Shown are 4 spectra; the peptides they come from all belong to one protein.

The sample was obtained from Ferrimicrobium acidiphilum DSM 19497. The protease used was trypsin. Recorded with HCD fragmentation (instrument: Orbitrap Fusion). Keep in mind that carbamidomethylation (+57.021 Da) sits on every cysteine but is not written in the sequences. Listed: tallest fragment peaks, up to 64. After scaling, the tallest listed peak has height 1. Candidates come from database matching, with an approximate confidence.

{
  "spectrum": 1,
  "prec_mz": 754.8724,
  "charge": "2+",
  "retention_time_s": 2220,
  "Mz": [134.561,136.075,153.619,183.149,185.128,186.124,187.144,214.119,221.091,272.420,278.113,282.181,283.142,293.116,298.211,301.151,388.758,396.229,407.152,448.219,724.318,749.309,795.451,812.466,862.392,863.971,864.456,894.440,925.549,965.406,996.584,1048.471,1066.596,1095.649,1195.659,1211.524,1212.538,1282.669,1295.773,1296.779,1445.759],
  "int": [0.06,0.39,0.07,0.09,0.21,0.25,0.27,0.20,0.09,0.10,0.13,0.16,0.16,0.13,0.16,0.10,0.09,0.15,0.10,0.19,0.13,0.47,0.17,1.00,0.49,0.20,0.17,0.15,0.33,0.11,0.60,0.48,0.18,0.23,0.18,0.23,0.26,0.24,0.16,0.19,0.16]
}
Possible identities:
* IALYWIGEDGSER | confident, 99%
Fragment matches:
448.219  y4+
749.309  y7+
862.392  y8+
1048.471  y9+
1211.524  y10+
185.128  b2+
298.211  b3+
136.075  immonium Y
Likely also present: NVSLVALPAEAGIVR/2 at m/z 754.94, with b2+ 214.119, b3+ 301.151, y8+ 812.466, y9+ 925.549, y10+ 996.584, y11+ 1095.649, y13+ 1295.773

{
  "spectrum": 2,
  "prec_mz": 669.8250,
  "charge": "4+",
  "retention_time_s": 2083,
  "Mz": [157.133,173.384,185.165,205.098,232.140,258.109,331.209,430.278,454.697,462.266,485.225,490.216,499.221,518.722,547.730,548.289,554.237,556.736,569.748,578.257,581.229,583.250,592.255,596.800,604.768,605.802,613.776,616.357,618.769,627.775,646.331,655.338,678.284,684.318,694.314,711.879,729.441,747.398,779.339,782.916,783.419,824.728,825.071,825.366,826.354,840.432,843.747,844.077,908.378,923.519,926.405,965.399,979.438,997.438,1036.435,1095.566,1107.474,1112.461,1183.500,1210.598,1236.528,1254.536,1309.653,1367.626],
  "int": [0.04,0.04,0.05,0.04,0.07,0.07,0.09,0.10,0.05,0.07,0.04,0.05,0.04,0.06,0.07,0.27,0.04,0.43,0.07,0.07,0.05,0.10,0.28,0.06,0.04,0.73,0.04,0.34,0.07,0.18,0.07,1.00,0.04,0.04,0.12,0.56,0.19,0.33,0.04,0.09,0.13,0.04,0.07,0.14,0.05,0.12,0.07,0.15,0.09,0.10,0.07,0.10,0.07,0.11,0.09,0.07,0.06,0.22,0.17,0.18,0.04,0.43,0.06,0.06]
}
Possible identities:
* FGADRYDTADAALVDGDGHIWVVGR | confident, 99%
Fragment matches:
232.140  y2+
331.209  y3+
430.278  y4+
616.357  y5+
729.441  y6+
923.519  y8+
462.266  y8++
1095.566  y10+
548.289  y10++
1210.598  y11+
605.802  y11++
655.338  y12++
711.879  y13++
747.398  y14++
782.916  y15++
840.432  y16++
824.728  y23+++
843.747  y24+++
205.098  b2+
926.405  b8+
997.438  b9+
499.221  b9++
1112.461  b10+
556.736  b10++
1183.500  b11+
592.255  b11++
1254.536  b12+
627.775  b12++
1367.626  b13+
684.318  b13++
596.800  y11-H2O++
646.331  y12-H2O++
454.697  b8-H2O++
490.216  b9-H2O++
547.730  b10-H2O++
583.250  b11-H2O++
1236.528  b12-H2O+
618.769  b12-H2O++
258.109  ADA internal
783.419  y15++ M+1
844.077  y24+++ M+1

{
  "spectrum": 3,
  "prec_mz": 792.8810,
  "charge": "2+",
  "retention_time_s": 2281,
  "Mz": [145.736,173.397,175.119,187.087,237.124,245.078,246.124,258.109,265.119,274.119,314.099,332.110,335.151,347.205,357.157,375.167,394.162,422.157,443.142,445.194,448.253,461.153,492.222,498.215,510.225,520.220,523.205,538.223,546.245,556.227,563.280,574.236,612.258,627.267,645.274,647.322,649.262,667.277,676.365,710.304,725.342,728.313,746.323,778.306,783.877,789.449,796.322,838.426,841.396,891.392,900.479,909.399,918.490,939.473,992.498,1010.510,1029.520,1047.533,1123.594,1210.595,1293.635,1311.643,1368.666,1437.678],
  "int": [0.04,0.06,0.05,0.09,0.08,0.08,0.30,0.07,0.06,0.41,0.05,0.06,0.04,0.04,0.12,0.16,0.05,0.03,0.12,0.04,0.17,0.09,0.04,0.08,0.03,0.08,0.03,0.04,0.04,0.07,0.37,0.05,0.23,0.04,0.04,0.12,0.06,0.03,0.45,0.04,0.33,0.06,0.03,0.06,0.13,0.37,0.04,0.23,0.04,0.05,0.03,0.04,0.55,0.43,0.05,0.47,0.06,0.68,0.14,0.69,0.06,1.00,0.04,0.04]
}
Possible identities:
* SWTYEELLDTTAR | confident, 99%
Fragment matches:
175.119  y1+
347.205  y3+
448.253  y4+
563.280  y5+
676.365  y6+
789.449  y7+
918.490  y8+
1047.533  y9+
1210.595  y10+
1311.643  y11+
274.119  b2+
375.167  b3+
667.277  b5+
796.322  b6+
909.399  b7+
900.479  y8-H2O+
1029.520  y9-H2O+
1293.635  y11-H2O+
647.322  y11-H2O++
357.157  b3-H2O+
520.220  b4-H2O+
649.262  b5-H2O+
778.306  b6-H2O+
891.392  b7-H2O+
246.124  a2+
783.877  precursor-H2O++
237.124  TY-CO internal
265.119  TY internal
394.162  TYE internal
422.157  YEE internal
523.205  TYEE internal
Likely also present: ESDELATLLNYCR/2 at m/z 792.37, with b3+ 332.110, y2+ 335.151, b4+ 461.153, y3+ 498.215, b5+ 574.236, y4+ 612.258, b6+ 645.274, y5+ 725.342, b7+ 746.323, y6+ 838.426, y7+ 939.473, y8+ 1010.510, y9+ 1123.594

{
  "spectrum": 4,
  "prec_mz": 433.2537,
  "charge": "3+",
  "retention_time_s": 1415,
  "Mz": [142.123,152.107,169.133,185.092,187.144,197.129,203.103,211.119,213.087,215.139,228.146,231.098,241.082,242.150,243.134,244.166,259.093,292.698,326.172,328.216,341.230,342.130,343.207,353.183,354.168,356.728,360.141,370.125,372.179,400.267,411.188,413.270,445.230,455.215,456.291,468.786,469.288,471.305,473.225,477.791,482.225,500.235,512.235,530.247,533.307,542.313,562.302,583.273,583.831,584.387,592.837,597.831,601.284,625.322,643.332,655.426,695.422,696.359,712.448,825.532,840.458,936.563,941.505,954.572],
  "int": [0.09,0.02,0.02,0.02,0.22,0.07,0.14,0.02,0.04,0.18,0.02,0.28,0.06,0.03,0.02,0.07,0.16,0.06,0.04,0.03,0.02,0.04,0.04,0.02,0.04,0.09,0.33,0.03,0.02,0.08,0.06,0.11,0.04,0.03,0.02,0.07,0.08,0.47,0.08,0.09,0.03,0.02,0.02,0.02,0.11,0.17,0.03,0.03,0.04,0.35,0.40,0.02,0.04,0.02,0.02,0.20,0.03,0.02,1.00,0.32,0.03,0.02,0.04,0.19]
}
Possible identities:
* ITEEIGAIARPK | confident, 99%
Fragment matches:
244.166  y2+
400.267  y3+
471.305  y4+
584.387  y5+
292.698  y5++
655.426  y6+
328.216  y6++
712.448  y7+
356.728  y7++
825.532  y8+
413.270  y8++
954.572  y9+
477.791  y9++
542.313  y10++
592.837  y11++
215.139  b2+
473.225  b4+
643.332  b6+
695.422  y7-NH3+
936.563  y9-H2O+
468.786  y9-H2O++
533.307  y10-H2O++
583.831  y11-H2O++
197.129  b2-H2O+
326.172  b3-H2O+
455.215  b4-H2O+
625.322  b6-H2O+
696.359  b7-H2O+
187.144  a2+
445.230  a4+
203.103  TE-CO internal
213.087  TE-H2O internal
228.146  AR internal
231.098  TE internal
241.082  EE-H2O internal
242.150  IGA internal
243.134  EI internal
259.093  EE internal
341.230  IAR internal
342.130  TEE-H2O internal
354.168  EEI-H2O internal
360.141  TEE internal
372.179  EEI internal
469.288  y9-H2O++ M+1

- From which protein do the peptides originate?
  acetate--CoA ligase (acsA1, A0A0D8FU52).

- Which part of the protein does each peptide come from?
  IALYWIGEDGSER (107-119), SWTYEELLDTTAR (120-132), FGADRYDTADAALVDGDGHIWVVGR (503-527), ITEEIGAIARPK (593-604).

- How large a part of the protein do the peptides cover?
  Sequence coverage is 10% (63 of 655 residues).